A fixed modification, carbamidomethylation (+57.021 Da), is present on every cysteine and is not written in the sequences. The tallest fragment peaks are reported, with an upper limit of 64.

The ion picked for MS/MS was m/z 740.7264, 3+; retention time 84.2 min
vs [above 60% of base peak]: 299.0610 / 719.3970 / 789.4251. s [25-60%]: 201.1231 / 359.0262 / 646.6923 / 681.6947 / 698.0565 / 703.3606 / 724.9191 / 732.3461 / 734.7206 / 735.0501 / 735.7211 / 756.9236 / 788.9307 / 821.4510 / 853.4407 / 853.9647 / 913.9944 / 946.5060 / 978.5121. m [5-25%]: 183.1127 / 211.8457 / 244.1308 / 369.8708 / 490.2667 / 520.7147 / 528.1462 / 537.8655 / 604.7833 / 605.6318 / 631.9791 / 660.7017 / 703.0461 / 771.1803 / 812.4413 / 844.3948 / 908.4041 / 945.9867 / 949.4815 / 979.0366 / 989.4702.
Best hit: LSEGKEPLTVRDVLEM[Oxidation]M[Oxidation]IK
ID confidence: 60%
Measured neutral mass: 2219.157 Da
Peak assignments:
788.9307,y13++
853.4407,y14++
945.9867,y16++
201.1231,b2
490.2667,y4-CH4SO
756.9236,y13-CH4SO++
821.4510,y14-CH4SO++
183.1127,b2-H2O
719.3970,precursor-CH4SO+++
734.7206,precursor-H2O+++
735.0501,precursor-NH3+++
789.4251,y13++ isotope

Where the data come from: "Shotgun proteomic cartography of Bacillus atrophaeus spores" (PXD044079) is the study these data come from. Source species: Bacillus atrophaeus ATCC 9372. Proteolysis was carried out with trypsin. Spectra were acquired on Q Exactive HF.